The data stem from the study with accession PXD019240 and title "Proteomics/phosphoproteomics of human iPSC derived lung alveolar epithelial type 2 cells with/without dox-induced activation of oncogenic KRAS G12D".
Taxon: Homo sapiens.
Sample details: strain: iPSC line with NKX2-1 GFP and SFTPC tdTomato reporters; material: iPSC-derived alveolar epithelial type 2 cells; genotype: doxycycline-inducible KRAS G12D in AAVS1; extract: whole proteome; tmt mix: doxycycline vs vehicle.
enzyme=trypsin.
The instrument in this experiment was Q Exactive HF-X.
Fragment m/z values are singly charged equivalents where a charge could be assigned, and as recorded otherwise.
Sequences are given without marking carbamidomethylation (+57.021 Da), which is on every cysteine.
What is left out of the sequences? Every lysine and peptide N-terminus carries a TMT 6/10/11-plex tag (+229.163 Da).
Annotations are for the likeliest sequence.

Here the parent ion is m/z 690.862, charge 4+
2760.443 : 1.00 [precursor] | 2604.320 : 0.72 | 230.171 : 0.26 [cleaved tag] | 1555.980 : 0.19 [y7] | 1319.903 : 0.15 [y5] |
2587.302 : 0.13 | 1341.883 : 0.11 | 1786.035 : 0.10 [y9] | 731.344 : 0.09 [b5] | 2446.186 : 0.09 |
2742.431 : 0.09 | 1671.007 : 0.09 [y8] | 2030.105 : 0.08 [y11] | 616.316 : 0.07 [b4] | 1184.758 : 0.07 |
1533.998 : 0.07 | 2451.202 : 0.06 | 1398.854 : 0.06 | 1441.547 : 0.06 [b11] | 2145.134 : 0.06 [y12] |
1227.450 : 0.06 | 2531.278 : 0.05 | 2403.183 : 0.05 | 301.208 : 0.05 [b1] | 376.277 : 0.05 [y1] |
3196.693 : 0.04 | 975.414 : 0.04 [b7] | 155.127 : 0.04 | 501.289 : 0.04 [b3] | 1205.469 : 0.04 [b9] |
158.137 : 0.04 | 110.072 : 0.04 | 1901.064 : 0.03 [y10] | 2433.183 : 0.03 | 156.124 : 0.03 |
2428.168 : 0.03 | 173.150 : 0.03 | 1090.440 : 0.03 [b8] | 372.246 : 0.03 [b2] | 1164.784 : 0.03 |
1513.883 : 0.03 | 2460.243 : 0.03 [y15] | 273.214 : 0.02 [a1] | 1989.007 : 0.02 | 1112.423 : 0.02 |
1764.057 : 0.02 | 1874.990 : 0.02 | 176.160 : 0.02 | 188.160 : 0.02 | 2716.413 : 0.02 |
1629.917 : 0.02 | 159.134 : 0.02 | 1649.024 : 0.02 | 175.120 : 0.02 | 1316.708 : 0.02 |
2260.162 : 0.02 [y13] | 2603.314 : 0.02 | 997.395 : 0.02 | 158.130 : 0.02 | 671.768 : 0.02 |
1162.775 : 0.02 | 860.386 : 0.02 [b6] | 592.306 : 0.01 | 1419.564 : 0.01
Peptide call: AAEDDEDDDVDTKKQK, carrying a sodium ion in place of a proton (+21.982 Da) at an undetermined site
Assignment confidence: 90%
Source protein: Prothymosin alpha (PTMA, P06454)
Residues: 91-106